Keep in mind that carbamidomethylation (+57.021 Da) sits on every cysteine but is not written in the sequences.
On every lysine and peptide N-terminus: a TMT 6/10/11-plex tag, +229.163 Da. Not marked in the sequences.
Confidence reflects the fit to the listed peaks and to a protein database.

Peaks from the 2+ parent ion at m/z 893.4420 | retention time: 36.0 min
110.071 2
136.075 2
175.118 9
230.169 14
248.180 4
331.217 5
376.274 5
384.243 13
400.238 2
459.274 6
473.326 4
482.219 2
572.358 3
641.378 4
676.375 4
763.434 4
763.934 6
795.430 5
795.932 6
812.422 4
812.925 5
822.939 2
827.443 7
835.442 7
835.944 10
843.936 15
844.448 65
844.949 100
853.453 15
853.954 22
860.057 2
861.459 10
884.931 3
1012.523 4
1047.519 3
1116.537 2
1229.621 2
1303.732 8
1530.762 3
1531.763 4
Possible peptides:
- TQLS(+79.97)ADANPSVAFR (99%)
Modifications: phosphorylation on S4 | Intensity explained: 61% | Bonds covered: 7 of 13 | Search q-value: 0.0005
Annotation: 175.118 [y_1], 230.169 [intact tag], 331.217 [b_1], 459.274 [b_2], 572.358 [b_3], 641.378 [b_4-H3PO4], 676.375 [y_6], 827.443 [b_6-H3PO4], 844.448 [prec-H3PO4++], 844.949 [prec-H3PO4++ isotope], 861.459 [y_8], 884.931 [prec-NH3++], 1012.523 [b_8-H3PO4], 1047.519 [y_10], 1116.537 [y_11-H3PO4], 1229.621 [y_12-H3PO4]

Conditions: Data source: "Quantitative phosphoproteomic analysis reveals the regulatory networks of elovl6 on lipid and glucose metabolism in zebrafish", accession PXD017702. Sample species: Danio rerio. Sample details: material: liver; extract: IMAC phosphopeptide enrichment; tmt mix: wild type and elovl6 knockout livers. Protease for the digest: trypsin. MS2 spectra: HCD, acquired on Q Exactive Plus.